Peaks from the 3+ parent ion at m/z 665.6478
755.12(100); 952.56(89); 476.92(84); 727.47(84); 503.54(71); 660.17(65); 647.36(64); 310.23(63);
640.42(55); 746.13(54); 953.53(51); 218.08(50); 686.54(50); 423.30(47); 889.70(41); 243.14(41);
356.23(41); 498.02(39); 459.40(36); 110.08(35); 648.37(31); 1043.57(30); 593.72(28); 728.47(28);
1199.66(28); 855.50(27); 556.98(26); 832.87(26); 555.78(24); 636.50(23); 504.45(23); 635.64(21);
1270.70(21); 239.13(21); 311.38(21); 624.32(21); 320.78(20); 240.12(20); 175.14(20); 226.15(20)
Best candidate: GC[Carbamidomethyl]LGVHTASC[Carbamidomethyl]PQSHNTLR (confident, 99%)
PTMs: carbamidomethylation on C2 and carbamidomethylation on C10 | Elemental formula: C80H131N29O27S2 | Calculated monoisotopic mass: 1993.9211 Da | Precursor error: +0.3 ppm | Explained intensity: 57% | Cleavages seen: 12 of 17 | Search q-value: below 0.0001 | Protein match: Bax inhibitor 1, related protein (TGME49_255895, S8F3E8)
Peaks accounted for: 110.08 imm H | 175.14 y1 | 218.08 b2 | 320.78 y5^2 | 476.92 y8^2 | 555.78 y15^3 | 556.98 y9^2 | 593.72 y16^3 | 624.32 b6 | 640.42 y5 | 686.54 y12^2 | 727.47 y6 | 728.47 y6 iso1 | 755.12 y13^2 | 832.87 y15^2 | 855.50 y7 | 889.70 y16^2 | 952.56 y8 | 953.53 y8 iso1 | 1043.57 b10 | 1199.66 y10 | 1270.70 y11

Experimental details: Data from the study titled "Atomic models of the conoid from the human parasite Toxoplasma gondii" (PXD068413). Sample origin: Toxoplasma gondii. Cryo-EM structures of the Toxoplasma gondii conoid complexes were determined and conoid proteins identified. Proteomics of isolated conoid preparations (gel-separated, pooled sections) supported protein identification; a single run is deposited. The peptides come from proteins digested with trypsin. Data were collected on Orbitrap Eclipse. The fragment scans are low resolution (about ±0.5 m/z).